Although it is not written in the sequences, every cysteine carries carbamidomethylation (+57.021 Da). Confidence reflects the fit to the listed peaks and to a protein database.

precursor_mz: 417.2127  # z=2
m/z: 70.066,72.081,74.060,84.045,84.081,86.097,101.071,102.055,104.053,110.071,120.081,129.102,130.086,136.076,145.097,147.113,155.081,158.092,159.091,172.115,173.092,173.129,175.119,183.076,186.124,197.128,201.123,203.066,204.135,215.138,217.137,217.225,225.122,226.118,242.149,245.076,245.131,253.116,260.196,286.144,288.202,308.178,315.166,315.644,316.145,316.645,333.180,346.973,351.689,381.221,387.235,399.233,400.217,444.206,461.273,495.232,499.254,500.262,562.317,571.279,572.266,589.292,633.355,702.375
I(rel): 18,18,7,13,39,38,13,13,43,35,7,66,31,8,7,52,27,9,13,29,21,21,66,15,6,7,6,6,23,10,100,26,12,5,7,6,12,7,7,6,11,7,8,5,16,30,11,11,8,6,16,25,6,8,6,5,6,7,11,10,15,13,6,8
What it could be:
- MLQQEGK - very strong
Mods: none
Formula: C34H60N10O12S
Calculated monoisotopic mass: 832.4113 Da
Explained intensity: 50%
Protein: Pyrroline-5-carboxylate reductase 3 (Pycr3, Q9DCC4)
Residues: 219-225
Species: Mus musculus
Residues the ladder does not order: none
Peak labels: 84.045 (immonium E-H2O), 84.081 (immonium K-NH3), 86.097 (immonium L/I), 101.071 (immonium Q), 102.055 (immonium E), 104.053 (immonium M), 129.102 (y1-H2O), 130.086 (y1-NH3), 147.113 (y1), 186.124 (y2-H2O), 204.135 (y2), 217.137 (a2), 245.131 (b2), 286.144 (y5-H2O^2+), 315.166 (y3-H2O), 316.145 (y3-NH3), 333.180 (y3), 351.689 (y6^2+), 444.206 (y4-NH3), 571.279 (y5-H2O), 572.266 (y5-NH3), 589.292 (y5), 702.375 (y6)

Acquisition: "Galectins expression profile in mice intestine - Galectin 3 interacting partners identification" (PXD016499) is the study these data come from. Sample source (organism): Mus musculus. The sample: strain: C57BL/6; material: jejunum enterocytes. The proteins had been digested by trypsin. Fragmentation | HCD.